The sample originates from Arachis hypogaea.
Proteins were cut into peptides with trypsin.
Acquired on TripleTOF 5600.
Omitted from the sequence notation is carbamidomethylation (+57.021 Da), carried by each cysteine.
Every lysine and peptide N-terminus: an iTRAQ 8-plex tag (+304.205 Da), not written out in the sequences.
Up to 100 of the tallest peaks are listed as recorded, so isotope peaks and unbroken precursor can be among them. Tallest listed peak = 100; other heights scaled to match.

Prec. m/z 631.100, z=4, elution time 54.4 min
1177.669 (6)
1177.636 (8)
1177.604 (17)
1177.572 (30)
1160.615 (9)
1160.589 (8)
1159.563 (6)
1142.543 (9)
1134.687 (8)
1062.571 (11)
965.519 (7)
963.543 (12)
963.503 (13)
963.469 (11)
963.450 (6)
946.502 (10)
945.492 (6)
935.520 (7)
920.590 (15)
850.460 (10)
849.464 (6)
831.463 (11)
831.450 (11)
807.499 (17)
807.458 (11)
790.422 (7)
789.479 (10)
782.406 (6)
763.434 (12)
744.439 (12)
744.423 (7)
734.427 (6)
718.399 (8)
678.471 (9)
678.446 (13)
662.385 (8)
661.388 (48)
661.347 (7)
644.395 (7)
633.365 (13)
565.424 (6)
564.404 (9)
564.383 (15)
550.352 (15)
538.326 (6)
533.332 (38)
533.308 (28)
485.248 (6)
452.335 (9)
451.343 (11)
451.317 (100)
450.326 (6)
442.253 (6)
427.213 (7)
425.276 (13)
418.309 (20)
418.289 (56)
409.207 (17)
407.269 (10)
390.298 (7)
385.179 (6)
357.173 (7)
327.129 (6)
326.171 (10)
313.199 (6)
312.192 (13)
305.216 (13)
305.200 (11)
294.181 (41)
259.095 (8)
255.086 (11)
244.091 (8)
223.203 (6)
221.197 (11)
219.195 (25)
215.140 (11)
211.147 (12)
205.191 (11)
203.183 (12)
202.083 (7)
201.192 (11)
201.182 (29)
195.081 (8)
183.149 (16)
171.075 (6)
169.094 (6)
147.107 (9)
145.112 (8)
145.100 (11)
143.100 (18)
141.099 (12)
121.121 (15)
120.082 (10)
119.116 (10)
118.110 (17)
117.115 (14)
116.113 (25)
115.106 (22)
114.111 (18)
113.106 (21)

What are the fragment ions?
451.32 y1 +K, 564.40 y2 +I, 678.45 y3 +N, 807.50 y4 +E, 920.59 y5 +L, 1134.69 y7 +TL, 418.29 b1 +L, 533.33 b2 +D, 661.39 b3 +Q, 849.46 b5 +TS, 963.50 b6 +N, 1062.57 b7 +V, 1177.60 b8 +D, 789.48 y4-H2O, 744.42 b4-H2O, 831.45 b5-H2O, 945.49 b6-H2O, 1160.59 b8-NH3, 390.30 a1, 294.18 int(PLT-H2O), 312.19 int(PLT), 326.17 int(DPL), 425.28 int(PLTL), 305.22 cleaved tag, 113.11 tag reporter, 114.11 tag reporter, 115.11 tag reporter, 116.11 tag reporter, 117.12 tag reporter, 118.11 tag reporter, 119.12 tag reporter, 121.12 tag reporter

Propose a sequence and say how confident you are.
LDQTSNVDPLTLLENIK
Est. probability: 0.99